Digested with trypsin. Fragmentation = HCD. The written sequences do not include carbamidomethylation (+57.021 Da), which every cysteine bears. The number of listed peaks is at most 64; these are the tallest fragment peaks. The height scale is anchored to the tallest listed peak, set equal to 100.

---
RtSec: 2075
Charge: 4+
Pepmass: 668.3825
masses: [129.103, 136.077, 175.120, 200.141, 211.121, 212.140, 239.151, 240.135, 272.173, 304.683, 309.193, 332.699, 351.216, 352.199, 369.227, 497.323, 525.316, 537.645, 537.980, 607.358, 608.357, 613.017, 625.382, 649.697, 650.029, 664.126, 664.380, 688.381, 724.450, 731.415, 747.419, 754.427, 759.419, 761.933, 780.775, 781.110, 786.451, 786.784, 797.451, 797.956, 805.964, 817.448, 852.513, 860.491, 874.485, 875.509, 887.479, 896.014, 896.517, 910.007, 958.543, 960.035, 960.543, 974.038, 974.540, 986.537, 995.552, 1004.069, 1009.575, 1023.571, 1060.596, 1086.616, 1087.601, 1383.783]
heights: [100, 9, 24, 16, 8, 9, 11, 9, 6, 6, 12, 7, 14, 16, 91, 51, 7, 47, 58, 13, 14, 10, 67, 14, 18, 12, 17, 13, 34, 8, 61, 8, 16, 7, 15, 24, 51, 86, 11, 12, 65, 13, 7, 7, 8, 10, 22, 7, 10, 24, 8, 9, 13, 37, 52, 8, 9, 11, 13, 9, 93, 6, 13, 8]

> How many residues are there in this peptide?
Residue count: 25.

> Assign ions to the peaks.
136.077: immonium Y, 175.120: y1, 200.141: internal AK, 272.173: y2, 304.683: y5-NH3++, 332.699: b7++, 351.216: y3-H2O, 352.199: y3-NH3, 369.227: y3, 497.323: y4, 537.645: y14+++, 537.980: y14+++ isotope, 608.357: y5-NH3, 625.382: y5, 649.697: b19+++, 650.029: b19+++ isotope, 664.126: parent-NH3++++, 664.380: parent-NH3++++ isotope, 724.450: y6, 761.933: y13-NH3++, 786.451: y21+++, 786.784: y21+++ isotope, 797.451: y14-NH3++, 797.956: y14-NH3++ isotope, 805.964: y14++, 852.513: y7, 874.485: b17++, 910.007: b18++, 974.038: b19++, 974.540: b19++ isotope, 995.552: y18-NH3++, 1004.069: y18++, 1023.571: b20++, 1060.596: b11, 1086.616: y9, 1087.601: b21++, 1383.783: y12

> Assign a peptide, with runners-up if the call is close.
GGAKPPRPALDARPSLYAQVQKPPR
Reliability: very high